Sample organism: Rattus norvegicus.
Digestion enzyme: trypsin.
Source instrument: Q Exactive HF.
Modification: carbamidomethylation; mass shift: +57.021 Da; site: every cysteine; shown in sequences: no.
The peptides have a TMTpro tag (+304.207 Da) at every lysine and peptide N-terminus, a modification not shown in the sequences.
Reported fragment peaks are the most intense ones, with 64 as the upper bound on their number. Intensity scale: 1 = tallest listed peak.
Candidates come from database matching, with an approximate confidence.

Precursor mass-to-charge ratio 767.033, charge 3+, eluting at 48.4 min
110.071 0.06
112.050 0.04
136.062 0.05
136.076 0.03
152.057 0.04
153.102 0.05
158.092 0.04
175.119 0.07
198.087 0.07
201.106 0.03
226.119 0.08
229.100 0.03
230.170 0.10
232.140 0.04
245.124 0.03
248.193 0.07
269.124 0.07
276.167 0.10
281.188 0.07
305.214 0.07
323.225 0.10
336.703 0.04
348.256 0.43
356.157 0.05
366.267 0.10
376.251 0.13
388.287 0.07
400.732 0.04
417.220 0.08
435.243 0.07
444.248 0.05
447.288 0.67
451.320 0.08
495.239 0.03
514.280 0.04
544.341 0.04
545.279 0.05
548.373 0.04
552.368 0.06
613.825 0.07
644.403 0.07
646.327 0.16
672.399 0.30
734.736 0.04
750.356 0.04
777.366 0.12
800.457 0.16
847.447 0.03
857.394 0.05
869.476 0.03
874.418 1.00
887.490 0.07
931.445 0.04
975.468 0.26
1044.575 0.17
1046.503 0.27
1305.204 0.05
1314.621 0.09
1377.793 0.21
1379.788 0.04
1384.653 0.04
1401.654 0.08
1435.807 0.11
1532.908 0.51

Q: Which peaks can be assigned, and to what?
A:
| m/z | ion |
|---|---|
| 175.119 | y1 |
| 232.140 | y2 |
| 417.220 | y4 |
| 545.279 | y5 |
| 646.327 | y6 |
| 777.366 | y7 |
| 874.418 | y8 |
| 975.468 | y9 |
| 1046.503 | y10 |
| 376.251 | b1 |
| 447.288 | b2 |
| 544.341 | b3 |
| 672.399 | b4 |
| 800.457 | b5 |
| 887.490 | b6 |
| 158.092 | y1-NH3 |
| 857.394 | y8-NH3 |
| 1314.621 | y13-H3PO4 |
| 1401.654 | y14-H3PO4 |
| 869.476 | b6-H2O |
| 348.256 | a1 |
| 644.403 | a4 |
| 201.106 | int. PM-CO |
| 226.119 | int. PQ |
| 229.100 | int. PM |
| 305.214 | tag ion |

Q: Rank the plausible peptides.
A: AAPQQSAS(ph)QATPMTQGQGR
Chance of being right: 98%
Could also be: none close

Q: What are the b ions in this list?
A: b1, b2, b3, b4, b5 and b6.